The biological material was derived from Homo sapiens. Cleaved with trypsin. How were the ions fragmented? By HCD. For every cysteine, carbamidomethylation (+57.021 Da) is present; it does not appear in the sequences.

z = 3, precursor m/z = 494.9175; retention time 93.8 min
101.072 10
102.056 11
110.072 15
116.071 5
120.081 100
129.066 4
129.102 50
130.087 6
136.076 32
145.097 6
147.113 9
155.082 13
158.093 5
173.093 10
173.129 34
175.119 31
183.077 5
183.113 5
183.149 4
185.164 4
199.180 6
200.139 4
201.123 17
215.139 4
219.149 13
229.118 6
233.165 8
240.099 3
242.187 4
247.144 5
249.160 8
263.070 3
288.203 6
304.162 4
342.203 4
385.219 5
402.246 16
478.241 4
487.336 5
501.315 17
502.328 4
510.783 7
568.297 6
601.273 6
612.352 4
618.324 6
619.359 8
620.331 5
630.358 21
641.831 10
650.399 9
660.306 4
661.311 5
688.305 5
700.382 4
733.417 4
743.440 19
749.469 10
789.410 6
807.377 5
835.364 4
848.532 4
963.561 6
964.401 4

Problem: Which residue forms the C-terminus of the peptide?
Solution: R, arginine.

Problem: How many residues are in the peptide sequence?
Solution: A total of 12 residues.

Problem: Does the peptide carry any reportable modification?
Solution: No, nothing to report.

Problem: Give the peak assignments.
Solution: y1 +R 175.12 | y2 +L 288.20 | y3 +N 402.25 | y4 +V 501.32 | y5 +E 630.36 | y8++ +RSF 510.78 | y9++ +D 568.30 | y10++ +F 641.83 | y1-NH3 158.09 | y3-NH3 385.22 | y5-H2O 612.35 | b2-H2O 183.08 | b5-H2O 601.27 | b6-H2O 688.31 | a1 102.06 | a2 173.09 | int(EV-CO) 201.12 | int(EV) 229.12 | imm. F 120.08

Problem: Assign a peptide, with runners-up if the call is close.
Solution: EAFDRSFEVNLR
How sure: secure, 99%

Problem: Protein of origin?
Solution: L-xylulose reductase (DCXR, Q7Z4W1), residues 98 to 109.

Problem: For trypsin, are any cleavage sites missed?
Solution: Number missed: 1, directly after R5.

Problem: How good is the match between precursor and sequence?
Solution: Calculation gives m/z 494.9160, hence an error of +2.9 ppm.